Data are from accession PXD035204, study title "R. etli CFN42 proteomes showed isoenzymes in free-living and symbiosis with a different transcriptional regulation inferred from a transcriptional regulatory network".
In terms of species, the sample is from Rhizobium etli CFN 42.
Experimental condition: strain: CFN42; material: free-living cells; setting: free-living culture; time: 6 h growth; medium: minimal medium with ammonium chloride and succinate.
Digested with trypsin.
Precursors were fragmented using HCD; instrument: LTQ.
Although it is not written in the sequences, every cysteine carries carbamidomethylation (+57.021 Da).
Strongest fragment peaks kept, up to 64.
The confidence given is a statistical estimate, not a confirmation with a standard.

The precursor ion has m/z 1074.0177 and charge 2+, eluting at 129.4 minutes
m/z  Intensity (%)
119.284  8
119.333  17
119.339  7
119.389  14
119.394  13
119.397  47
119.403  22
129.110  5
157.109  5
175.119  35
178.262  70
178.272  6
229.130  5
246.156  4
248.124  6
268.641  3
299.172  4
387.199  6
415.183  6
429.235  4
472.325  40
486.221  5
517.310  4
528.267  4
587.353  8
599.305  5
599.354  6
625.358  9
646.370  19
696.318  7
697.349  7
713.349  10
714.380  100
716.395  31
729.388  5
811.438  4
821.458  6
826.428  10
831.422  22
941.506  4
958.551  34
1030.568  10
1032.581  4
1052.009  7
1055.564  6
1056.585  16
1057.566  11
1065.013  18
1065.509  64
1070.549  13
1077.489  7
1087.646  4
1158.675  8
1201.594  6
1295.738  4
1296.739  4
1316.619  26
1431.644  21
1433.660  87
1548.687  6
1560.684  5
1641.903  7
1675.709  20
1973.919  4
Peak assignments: 175.119 [y(1)+], 246.156 [y(2)+], 472.325 [y(4)+], 587.353 [y(5)+], 716.395 [y(6)+], 831.422 [y(7)+], 1077.489 [y(9)+], 1433.660 [y(13)+], 1548.687 [y(14)+], 387.199 [b(3)+], 599.354 [b(5)+], 714.380 [b(6)+], 941.506 [b(9)+], 1070.549 [b(10)+], 1201.594 [b(11)+], 1316.619 [b(12)+], 1431.644 [b(13)+], 1560.684 [b(14)+], 1675.709 [b(15)+], 157.109 [y(1)-H2O+], 229.130 [y(2)-NH3+], 1973.919 [y(18)-NH3+], 697.349 [b(6)-NH3+], 1065.013 [precursor-H2O++], 1065.509 [precursor-NH3++]
Putative peptide: RTEIVDGGLEMDDEDLIAR
Certainty: 99%
Mods: none | Molecular formula: C88H147N25O35S | Mass error: -0.2 ppm | Taxon: Rhizobium etli